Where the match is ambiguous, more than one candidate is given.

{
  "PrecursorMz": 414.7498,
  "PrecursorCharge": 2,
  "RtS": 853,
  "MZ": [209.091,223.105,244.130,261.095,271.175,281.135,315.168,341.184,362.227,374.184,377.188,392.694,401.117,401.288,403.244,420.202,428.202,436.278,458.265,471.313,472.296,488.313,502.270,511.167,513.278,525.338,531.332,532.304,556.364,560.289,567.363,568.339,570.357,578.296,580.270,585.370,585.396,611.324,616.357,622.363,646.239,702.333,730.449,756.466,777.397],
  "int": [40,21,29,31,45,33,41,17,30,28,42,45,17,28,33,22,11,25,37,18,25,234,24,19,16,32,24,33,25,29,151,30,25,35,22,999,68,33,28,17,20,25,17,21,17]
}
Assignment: DKPSIIR
Assignment confidence: 0.80
Other possibilities: anything else (confidence 0.20)
Annotation:
401.29: y3 +IIR
488.31: y4 +S
585.37: y5 +P
244.13: b2 +DK
341.18: b3 +P
271.18: y2-NH3
567.36: y5-H2O
568.34: y5-NH3

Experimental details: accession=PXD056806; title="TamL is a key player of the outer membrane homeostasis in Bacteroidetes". Derived from Flavobacterium johnsoniae. Sample details: medium: CYE medium. enzyme=trypsin. Tandem mass spectra were obtained on timsTOF Pro.